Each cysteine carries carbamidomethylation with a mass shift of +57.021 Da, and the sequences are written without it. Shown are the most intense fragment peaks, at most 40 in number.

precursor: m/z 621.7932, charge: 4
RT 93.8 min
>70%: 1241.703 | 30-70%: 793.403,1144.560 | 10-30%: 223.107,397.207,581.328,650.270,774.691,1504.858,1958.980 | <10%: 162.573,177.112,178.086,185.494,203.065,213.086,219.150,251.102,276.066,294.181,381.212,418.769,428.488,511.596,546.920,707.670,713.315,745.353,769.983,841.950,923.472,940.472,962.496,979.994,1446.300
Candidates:
1. YSDCNYNTIREKFPDISSFK (strong)
Mods: only the fixed ones
Calculated mass: 2483.1427 Da
Share of listed intensity explained: 30%
Cleavages seen: 7 of 19
Protein match: MAC-inhibitory protein (cd59a, A0A6P6PQV0)
Fragment assignments: y2+ +FK 294.181, y3+ +S 381.212, y5+ +IS 581.328, y7+ +PD 793.403, y7++ 397.207, y8+ +F 940.472, y16+ 1958.980, y16++ 979.994, y18+++ +DC 745.353, b2+ +YS 251.102, a2+ 223.107

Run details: The sample was obtained from Carassius carassius. Proteolytic enzyme: trypsin. Instrument | Q Exactive.